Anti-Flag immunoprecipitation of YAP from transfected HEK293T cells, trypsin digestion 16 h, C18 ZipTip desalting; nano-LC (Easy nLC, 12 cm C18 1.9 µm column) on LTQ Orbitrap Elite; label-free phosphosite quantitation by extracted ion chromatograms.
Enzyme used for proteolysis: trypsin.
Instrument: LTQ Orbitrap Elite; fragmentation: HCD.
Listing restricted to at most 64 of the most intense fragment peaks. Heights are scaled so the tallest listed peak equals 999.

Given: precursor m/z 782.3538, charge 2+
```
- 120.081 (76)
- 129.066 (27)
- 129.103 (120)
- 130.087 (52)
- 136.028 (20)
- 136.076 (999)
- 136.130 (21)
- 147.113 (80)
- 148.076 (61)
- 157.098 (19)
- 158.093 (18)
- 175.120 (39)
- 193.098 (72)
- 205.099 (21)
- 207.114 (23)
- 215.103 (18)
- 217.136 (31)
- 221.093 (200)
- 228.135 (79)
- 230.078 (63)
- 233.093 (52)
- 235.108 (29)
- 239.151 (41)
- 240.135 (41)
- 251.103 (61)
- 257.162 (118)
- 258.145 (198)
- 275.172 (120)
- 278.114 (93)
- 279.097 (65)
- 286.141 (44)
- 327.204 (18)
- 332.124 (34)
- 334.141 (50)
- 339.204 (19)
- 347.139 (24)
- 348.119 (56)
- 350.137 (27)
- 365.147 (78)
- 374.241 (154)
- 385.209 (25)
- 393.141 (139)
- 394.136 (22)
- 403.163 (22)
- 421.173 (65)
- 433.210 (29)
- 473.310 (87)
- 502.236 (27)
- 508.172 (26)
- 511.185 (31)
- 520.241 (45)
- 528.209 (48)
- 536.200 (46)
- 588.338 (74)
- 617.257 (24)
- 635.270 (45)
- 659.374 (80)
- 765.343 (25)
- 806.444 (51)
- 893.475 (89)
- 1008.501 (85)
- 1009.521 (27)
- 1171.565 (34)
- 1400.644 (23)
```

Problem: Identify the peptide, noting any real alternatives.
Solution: YGGDYDSFADVVQK (0.99)

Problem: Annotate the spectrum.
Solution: immonium F at 120.081, y1-H2O at 129.103, y1-NH3 at 130.087, immonium Y at 136.076, y1 at 147.113, a2 at 193.098, SF-CO internal at 207.114, DV internal at 215.103, b2 at 221.093, VQ internal at 228.135, GGD internal at 230.078, SF internal at 235.108, DY-CO internal at 251.103, y2-H2O at 257.162, y2-NH3 at 258.145, y2 at 275.172, b3 at 278.114, DY internal at 279.097, ADV internal at 286.141, VVQ internal at 327.204, DSF-H2O internal at 332.124, FAD internal at 334.141, DSF internal at 350.137, a4 at 365.147, y3 at 374.241, ADVV internal at 385.209, b4 at 393.141, DSFA internal at 421.173, FADV internal at 433.210, y4 at 473.310, y5 at 588.338, y6 at 659.374, y7 at 806.444, y8 at 893.475, y9 at 1008.501, y10 at 1171.565, y13 at 1400.644